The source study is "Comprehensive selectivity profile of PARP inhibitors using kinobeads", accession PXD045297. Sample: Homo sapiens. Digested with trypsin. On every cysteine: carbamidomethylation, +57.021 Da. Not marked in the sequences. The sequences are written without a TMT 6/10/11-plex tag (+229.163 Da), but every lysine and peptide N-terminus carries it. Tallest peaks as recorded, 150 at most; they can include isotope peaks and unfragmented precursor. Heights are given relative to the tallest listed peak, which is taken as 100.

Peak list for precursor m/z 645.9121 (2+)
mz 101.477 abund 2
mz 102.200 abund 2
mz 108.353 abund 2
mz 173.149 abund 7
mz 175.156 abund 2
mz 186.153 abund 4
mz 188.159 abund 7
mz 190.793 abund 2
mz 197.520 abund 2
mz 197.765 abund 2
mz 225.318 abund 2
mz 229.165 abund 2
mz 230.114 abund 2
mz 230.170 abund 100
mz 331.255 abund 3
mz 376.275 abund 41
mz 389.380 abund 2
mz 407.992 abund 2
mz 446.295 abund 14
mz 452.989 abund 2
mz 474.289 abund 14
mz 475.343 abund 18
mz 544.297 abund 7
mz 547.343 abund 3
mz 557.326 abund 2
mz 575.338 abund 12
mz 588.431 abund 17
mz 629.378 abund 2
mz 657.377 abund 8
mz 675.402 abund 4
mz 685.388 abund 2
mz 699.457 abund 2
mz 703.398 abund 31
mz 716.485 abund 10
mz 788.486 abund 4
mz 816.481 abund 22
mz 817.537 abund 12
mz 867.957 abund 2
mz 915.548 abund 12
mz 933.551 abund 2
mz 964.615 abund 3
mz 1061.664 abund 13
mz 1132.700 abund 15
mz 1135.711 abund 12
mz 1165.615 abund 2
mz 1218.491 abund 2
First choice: PFTQLVK (near certain)
Elemental formula: C56[13C]8H105N11[15N]2O14
Share of listed intensity explained: 75%
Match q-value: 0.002
From protein: Serine/threonine-protein kinase MRCK beta (CDC42BPB, Q9Y5S2)
Observed mass: 1289.810 Da
Explained peaks: 230.17 [whole tag] | 376.28 [y1] | 703.40 [b4] | 816.48 [b5] | 475.34 [y2] | 588.43 [y3] | 474.29 [b2] | 446.30 [a2] | 817.54 [y5] | 915.55 [b6] | 575.34 [b3] | 716.49 [y4] | 675.40 [a4] | 788.49 [a5] | 547.34 [a3] | 685.39 [b4-H2O] | 557.33 [b3-H2O] | 699.46 [y4-NH3] | 230.11 [internal TQ]